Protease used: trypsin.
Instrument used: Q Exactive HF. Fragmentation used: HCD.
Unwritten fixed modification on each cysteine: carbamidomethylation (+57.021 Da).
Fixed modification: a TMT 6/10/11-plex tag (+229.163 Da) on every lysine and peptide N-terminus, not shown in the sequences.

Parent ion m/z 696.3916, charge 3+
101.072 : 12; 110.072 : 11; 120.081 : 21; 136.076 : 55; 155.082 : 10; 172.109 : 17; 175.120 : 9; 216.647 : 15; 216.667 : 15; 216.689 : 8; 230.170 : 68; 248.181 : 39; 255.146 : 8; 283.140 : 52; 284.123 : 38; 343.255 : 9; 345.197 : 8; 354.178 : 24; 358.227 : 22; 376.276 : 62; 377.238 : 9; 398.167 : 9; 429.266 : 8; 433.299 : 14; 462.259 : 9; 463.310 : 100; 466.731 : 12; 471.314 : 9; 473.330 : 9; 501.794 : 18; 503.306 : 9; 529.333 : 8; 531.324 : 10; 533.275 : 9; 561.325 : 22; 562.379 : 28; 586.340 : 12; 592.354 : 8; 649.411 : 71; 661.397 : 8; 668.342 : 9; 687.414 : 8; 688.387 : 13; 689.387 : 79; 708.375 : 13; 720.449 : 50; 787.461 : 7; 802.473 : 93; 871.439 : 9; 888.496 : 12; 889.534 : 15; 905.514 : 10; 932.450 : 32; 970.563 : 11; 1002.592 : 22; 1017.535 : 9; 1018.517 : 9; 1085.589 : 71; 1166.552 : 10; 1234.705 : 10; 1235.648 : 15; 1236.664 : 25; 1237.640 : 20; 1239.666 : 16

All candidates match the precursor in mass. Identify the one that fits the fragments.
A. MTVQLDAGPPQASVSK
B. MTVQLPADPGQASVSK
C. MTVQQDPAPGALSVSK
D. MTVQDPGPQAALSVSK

B
Tally of matched b and y ions: 10 for A, 13 for B, 7 for C and 7 for D.

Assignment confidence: confident
Ions assigned:
376.28 → y1
463.31 → y2
562.38 → y3
649.41 → y4
720.45 → y5
501.79 → y8²⁺
462.26 → b2
561.33 → b3
689.39 → b4
802.47 → b5
970.56 → b7
1085.59 → b8
1239.67 → b10
888.50 → y7-NH3
661.40 → a4
155.08 → int. PG
283.14 → int. PGQ
284.12 → int. PAD
354.18 → int. PGQA
398.17 → int. DPGQ
101.07 → imm Q
230.17 → whole tag